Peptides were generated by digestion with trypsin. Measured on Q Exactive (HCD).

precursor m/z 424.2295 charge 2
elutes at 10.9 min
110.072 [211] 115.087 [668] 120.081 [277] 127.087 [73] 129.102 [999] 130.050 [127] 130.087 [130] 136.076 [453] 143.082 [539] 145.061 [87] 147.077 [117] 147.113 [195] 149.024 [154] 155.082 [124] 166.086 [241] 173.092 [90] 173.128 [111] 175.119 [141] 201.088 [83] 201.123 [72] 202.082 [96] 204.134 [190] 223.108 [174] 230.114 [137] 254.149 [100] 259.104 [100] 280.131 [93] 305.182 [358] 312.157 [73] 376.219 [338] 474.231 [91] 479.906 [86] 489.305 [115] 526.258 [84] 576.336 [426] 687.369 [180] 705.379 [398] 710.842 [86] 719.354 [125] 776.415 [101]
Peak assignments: y1 +K = 147.11 | y2 +G = 204.13 | y3 +T = 305.18 | y4 +A = 376.22 | y5 +I = 489.31 | y6 +S = 576.34 | y7 +E = 705.38 | y8 +A = 776.42 | b2 +AA = 143.08 | y1-H2O = 129.10 | y1-NH3 = 130.09 | y7-H2O = 687.37 | a2 = 115.09 | AT-H2O internal = 155.08 | AT internal = 173.09 | SI-CO internal = 173.13 | AE internal = 201.09 | SI internal = 201.12 | ATG internal = 230.11
What it could be: {"AAESIATGK": "confident"}
Calculated monoisotopic mass: 846.4447 Da
Mass error: -0.3 ppm
Intensity explained: 64%
Measured neutral mass: 846.444 Da
Order taken from the database: none